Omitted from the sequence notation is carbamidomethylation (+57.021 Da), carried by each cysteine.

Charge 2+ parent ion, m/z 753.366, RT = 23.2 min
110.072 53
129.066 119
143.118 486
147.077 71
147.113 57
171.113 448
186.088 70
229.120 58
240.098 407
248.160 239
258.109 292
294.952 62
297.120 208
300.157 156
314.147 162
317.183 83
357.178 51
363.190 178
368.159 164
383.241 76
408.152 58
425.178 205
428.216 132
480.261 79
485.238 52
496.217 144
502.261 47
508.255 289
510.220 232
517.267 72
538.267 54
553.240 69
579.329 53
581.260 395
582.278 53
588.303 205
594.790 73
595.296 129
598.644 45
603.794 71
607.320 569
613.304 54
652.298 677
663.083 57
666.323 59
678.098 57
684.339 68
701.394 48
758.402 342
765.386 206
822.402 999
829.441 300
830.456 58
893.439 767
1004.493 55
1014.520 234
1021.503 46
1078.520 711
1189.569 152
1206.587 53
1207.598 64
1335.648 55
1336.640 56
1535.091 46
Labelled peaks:
- 147.113: y1
- 248.160: y2
- 363.190: y3
- 510.220: y4
- 581.260: y5
- 652.298: y6
- 765.386: y7
- 822.402: y8
- 893.439: y9
- 1021.503: y10
- 1078.520: y11
- 1206.587: y12
- 603.794: y12++
- 171.113: b2
- 300.157: b3
- 428.216: b4
- 485.238: b5
- 613.304: b6
- 684.339: b7
- 517.267: y5-CH4SO
- 588.303: y6-CH4SO
- 758.402: y8-CH4SO
- 829.441: y9-CH4SO
- 1014.520: y11-CH4SO
- 1189.569: y12-NH3
- 594.790: y12-H2O++
- 666.323: b7-H2O
- 143.118: a2
- 129.066: AG internal
- 186.088: QG internal
- 229.120: VE internal
- 240.098: EQ-H2O internal
- 258.109: EQ internal
- 314.147: QGQ internal
- 357.178: VEQ internal
- 1207.598: y12 M+1
Candidate sequences:
1) AVEQGQAGLAAM[Oxidation]DTK [0.99]
Molecular formula: C61H104N18O24S
Calculated mass: 1504.7192 Da
Bond coverage: 13 of 14
Protein: Proline dehydrogenase 1, mitochondrial (PRODH, O43272)
Position in protein: 262-276
Neutral mass: 1504.717 Da
Order not fixed by the main ion series: A1-V2

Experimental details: The sample originates from Homo sapiens. Precursor fragmentation: HCD.